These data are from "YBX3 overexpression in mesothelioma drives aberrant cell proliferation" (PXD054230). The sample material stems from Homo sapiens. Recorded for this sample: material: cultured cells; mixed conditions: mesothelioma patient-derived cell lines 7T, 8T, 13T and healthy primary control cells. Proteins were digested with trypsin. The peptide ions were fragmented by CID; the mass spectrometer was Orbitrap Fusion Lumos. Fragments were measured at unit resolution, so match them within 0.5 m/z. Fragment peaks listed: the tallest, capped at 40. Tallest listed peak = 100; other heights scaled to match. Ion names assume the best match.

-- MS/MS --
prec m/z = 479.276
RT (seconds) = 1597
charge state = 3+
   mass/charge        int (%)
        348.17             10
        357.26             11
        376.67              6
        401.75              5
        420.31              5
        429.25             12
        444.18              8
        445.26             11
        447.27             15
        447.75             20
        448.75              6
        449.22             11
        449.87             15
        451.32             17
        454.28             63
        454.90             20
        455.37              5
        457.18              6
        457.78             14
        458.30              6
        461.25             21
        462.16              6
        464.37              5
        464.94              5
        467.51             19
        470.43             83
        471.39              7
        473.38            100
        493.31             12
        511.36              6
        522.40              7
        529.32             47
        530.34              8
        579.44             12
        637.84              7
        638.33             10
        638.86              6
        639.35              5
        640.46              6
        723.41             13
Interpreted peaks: 348.17 is b(4)-H2O²⁺, 357.26 is b(4)²⁺, 429.25 is b(6)²⁺, 451.32 is y(1), 454.28 is y(7)²⁺, 457.78 is b(7)²⁺, 473.38 is precursor-H2O³⁺, 493.31 is b(8)²⁺, 511.36 is b(2)-H2O, 522.40 is y(2), 529.32 is b(2), 530.34 is b(2) 13C, 579.44 is y(3), 723.41 is y(5)
Proposed peptide: (tmtpro)-SHPSGSGAK(tmtpro)
Estimated confidence: near certain
Lower-ranked matches: none
Modified residues: a TMTpro tag on the N-terminus and a TMTpro tag on K9 | Chemical formula: C49[13C]14H104N14[15N]4O19 | Explained intensity: 51% | Protein match: Shootin-1 (SHTN1, A0MZ66) | Location: 381-389 | Organism: Homo sapiens | Observed mass: 1434.806 Da | Residues the ladder does not order: S1-H2, P3-S4, G5-S6